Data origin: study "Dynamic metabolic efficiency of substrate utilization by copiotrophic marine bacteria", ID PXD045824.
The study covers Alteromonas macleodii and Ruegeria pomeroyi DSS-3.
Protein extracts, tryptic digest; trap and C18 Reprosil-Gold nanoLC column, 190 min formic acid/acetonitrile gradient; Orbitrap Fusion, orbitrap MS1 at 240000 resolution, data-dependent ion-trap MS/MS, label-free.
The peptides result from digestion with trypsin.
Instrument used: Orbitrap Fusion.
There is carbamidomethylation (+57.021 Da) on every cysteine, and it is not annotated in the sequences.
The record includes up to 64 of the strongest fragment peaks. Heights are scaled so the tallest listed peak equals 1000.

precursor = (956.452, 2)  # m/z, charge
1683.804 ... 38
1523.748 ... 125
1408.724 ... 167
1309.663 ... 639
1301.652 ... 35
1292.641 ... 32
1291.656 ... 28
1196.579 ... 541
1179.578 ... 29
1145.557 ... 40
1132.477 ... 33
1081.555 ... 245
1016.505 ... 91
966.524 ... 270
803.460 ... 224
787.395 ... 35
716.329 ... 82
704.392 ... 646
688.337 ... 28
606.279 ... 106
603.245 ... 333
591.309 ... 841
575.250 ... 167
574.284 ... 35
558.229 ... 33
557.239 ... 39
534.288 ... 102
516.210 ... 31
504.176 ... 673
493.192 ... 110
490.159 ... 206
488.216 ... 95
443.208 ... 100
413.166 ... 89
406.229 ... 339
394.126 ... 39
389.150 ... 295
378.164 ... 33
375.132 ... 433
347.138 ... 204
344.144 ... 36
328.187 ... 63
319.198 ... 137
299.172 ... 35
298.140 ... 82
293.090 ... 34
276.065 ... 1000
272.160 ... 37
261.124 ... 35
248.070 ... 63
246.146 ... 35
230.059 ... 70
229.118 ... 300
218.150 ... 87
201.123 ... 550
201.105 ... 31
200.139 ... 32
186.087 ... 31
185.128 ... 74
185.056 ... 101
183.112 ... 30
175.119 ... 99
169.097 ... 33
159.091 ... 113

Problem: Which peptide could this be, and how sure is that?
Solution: DICDVLDDYVIGQSTAK
Probability correct: 99%

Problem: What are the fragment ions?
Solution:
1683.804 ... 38 y15
1523.748 ... 125 y14
1408.724 ... 167 y13
1309.663 ... 639 y12
1301.652 ... 35 unassigned
1292.641 ... 32 y12-NH3
1291.656 ... 28 y12-H2O
1196.579 ... 541 y11
1179.578 ... 29 unassigned
1145.557 ... 40 unassigned
1132.477 ... 33 unassigned
1081.555 ... 245 y10
1016.505 ... 91 unassigned
966.524 ... 270 y9
803.460 ... 224 y8
787.395 ... 35 unassigned
716.329 ... 82 b6
704.392 ... 646 y7
688.337 ... 28 a6
606.279 ... 106 unassigned
603.245 ... 333 b5
591.309 ... 841 y6
575.250 ... 167 a5
574.284 ... 35 y6-NH3
558.229 ... 33 unassigned
557.239 ... 39 unassigned
534.288 ... 102 y5
516.210 ... 31 unassigned
504.176 ... 673 b4
493.192 ... 110 int DDYV
490.159 ... 206 unassigned
488.216 ... 95 int ICDV
443.208 ... 100 unassigned
413.166 ... 89 unassigned
406.229 ... 339 y4
394.126 ... 39 int DDY
389.150 ... 295 b3
378.164 ... 33 int DYV
375.132 ... 433 int CDV
347.138 ... 204 unassigned
344.144 ... 36 int LDD
328.187 ... 63 int DVL
319.198 ... 137 y3
299.172 ... 35 int IGQ
298.140 ... 82 unassigned
293.090 ... 34 unassigned
276.065 ... 1000 int CD
272.160 ... 37 unassigned
261.124 ... 35 unassigned
248.070 ... 63 int CD-CO
246.146 ... 35 unassigned
230.059 ... 70 unassigned
229.118 ... 300 b2
218.150 ... 87 y2
201.123 ... 550 a2
201.105 ... 31 unassigned
200.139 ... 32 y2-H2O
186.087 ... 31 int GQ
185.128 ... 74 unassigned
185.056 ... 101 unassigned
183.112 ... 30 unassigned
175.119 ... 99 unassigned
169.097 ... 33 unassigned
159.091 ... 113 unassigned

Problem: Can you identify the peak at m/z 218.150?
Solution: What appears at m/z 218.150 is y2, namely the last 2 residues (AK), charge 1+.

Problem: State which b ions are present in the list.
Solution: b2, b3, b4, b5 and b6.

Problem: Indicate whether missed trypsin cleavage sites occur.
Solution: None present.